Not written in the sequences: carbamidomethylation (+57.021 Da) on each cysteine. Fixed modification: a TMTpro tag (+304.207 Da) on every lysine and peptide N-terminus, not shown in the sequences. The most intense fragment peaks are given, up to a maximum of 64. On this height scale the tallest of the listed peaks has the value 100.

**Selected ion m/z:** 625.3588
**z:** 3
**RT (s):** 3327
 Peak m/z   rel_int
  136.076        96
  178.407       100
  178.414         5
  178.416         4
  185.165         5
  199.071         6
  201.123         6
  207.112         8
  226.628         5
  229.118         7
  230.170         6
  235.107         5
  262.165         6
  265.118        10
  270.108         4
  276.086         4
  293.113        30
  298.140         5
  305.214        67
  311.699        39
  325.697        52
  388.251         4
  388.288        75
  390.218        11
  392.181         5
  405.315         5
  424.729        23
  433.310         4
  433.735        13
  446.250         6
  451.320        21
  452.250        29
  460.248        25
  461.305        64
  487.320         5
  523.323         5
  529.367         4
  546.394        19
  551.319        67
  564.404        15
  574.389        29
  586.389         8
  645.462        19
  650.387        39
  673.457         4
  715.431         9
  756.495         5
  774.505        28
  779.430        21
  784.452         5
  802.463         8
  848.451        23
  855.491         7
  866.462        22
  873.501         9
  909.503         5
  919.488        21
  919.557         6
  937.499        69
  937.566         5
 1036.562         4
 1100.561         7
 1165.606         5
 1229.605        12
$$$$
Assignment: unassigned
Observed mass: 1873.055 Da

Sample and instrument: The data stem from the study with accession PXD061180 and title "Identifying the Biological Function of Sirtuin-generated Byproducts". The sample under study is from Homo sapiens. Conditions of this sample: strain: HCT116; material: cell lysate; extract: soluble fraction after 48-58 °C heat gradient; multiplexed treatments: water control, O-acetyl-ADP-ribose, ADP-ribose, nicotinamide, NAD, AMP (1 mM each). The proteins underwent trypsin digestion. Instrument: Orbitrap Fusion Lumos (fragmentation by HCD).